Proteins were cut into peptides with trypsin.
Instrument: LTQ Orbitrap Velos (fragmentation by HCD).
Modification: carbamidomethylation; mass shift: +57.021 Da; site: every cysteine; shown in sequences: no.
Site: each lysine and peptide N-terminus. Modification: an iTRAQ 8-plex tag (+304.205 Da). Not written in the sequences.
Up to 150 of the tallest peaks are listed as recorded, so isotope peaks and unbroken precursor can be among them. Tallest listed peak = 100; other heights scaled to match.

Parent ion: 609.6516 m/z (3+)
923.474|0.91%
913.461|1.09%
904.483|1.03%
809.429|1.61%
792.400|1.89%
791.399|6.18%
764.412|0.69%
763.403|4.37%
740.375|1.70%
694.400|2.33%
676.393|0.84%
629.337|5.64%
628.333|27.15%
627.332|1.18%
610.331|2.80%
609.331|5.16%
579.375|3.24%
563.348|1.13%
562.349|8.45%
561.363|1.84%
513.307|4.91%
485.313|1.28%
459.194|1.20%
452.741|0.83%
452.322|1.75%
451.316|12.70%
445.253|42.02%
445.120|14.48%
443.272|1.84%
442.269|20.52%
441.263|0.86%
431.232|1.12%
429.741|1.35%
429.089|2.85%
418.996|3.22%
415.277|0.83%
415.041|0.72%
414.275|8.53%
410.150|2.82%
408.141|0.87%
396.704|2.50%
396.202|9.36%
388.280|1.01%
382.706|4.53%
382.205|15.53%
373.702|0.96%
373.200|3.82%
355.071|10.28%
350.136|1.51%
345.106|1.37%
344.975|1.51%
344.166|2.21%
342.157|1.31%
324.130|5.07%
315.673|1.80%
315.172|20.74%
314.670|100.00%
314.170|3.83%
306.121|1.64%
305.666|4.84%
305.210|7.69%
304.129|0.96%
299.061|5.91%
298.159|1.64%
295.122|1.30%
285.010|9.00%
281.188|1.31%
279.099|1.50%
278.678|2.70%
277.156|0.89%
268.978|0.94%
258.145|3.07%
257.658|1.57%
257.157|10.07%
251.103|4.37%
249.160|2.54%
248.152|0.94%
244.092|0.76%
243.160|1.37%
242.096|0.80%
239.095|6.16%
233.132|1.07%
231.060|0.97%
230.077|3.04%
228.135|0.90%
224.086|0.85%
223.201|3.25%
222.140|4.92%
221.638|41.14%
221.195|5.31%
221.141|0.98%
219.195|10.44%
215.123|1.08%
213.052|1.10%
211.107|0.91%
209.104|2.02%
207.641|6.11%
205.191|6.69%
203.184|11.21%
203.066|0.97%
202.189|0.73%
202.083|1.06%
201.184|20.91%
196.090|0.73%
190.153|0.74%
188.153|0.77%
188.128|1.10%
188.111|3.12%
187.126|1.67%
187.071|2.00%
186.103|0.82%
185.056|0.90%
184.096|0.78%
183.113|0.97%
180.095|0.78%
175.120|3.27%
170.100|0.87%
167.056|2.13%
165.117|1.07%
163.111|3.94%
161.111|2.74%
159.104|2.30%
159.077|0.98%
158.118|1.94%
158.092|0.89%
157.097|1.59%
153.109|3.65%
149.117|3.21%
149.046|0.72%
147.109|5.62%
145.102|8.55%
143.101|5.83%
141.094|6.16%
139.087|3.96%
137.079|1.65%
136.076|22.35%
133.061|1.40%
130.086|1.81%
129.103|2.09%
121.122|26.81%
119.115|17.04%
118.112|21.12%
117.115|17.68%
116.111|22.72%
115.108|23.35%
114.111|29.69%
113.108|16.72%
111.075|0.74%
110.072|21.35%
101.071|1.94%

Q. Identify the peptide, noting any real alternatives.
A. HADYLNDDQK (prob. 0.99)

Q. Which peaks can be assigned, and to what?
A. 101.071: immonium Q, 110.072: immonium H, 111.075: immonium H isotope, 113.108: reporter, 114.111: reporter, 115.108: reporter, 116.111: reporter, 117.115: reporter, 118.112: reporter, 119.115: reporter, 121.122: reporter, 136.076: immonium Y, 137.079: immonium Y isotope, 159.077: AD-CO internal, 187.071: AD internal, 202.083: ND-CO internal, 203.066: DD-CO internal, 221.638: b1++, 222.140: b1++ isotope, 228.135: LN internal, 230.077: ND internal, 231.060: DD internal, 244.092: DQ internal, 248.152: b2-H2O++, 249.160: YL-CO internal, 251.103: DY-CO internal, 257.157: b2++, 257.658: b2++ isotope, 277.156: YL internal, 279.099: DY internal, 305.210: tag ion, 305.666: b3-H2O++, 314.670: b3++, 315.172: b3++ isotope, 315.673: b3++ 2nd isotope, 345.106: NDD internal, 350.136: ADY internal, 396.202: b4++, 396.704: b4++ isotope, 414.275: a1, 415.277: a1 isotope, 442.269: b1, 443.272: b1 isotope, 451.316: y1, 452.322: y1 isotope, 452.741: b5++, 485.313: a2, 513.307: b2, 561.363: y2-H2O, 562.349: y2-NH3, 563.348: y2-NH3 isotope, 579.375: y2, 628.333: b3, 629.337: b3 isotope, 676.393: y3-H2O, 694.400: y3, 763.403: a4, 764.412: a4 isotope, 791.399: b4, 792.400: b4 isotope, 809.429: y4, 904.483: b5, 923.474: y5